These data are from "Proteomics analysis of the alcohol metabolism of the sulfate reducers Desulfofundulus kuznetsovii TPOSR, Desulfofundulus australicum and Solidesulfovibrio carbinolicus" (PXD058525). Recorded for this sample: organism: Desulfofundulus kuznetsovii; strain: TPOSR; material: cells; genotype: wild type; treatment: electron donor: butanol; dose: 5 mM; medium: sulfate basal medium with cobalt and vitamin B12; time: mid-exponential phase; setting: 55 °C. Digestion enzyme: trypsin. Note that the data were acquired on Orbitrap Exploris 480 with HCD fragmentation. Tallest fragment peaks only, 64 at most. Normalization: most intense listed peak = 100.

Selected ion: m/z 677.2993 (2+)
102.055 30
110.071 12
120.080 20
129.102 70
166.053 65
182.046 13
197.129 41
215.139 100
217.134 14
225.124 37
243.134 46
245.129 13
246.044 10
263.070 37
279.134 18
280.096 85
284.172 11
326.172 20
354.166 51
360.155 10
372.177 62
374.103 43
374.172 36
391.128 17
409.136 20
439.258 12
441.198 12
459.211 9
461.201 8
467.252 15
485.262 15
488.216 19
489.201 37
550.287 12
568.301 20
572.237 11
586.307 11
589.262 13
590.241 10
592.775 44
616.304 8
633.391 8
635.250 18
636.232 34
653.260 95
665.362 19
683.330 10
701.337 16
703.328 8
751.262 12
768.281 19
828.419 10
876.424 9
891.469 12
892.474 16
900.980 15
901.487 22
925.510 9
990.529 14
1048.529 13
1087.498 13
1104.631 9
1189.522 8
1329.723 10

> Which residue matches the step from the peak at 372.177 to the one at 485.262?
A residue mass of 113.084, that of leucine or isoleucine (L/I), matches the observed gap of 113.085.

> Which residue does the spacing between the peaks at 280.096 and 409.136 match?
Peak-to-peak difference 129.040; matches glutamate (E), residue mass 129.043.

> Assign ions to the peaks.
166.053 y1+
280.096 y2+
409.136 y3+
653.260 y5+
768.281 y6+
243.134 b2+
372.177 b3+
485.262 b4+
586.307 b5+
701.337 b6+
263.070 y2-NH3+
391.128 y3-H2O+
589.262 y5-CH4SO+
635.250 y5-H2O+
636.232 y5-NH3+
751.262 y6-NH3+
225.124 b2-H2O+
354.166 b3-H2O+
467.252 b4-H2O+
568.301 b5-H2O+
683.330 b6-H2O+
102.055 a1+
215.139 a2+
217.134 internal-PF-CO
245.129 internal-PF
360.155 internal-DPF
374.172 internal-PFE
459.211 internal-ELTD
461.201 internal-TDPF
488.216 internal-PFEN
489.201 internal-DPFE
120.080 imm. F

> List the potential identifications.
EIELTDPFENM[Oxidation]
Conf.: almost certain

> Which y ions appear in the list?
y1, y2, y3, y5 and y6.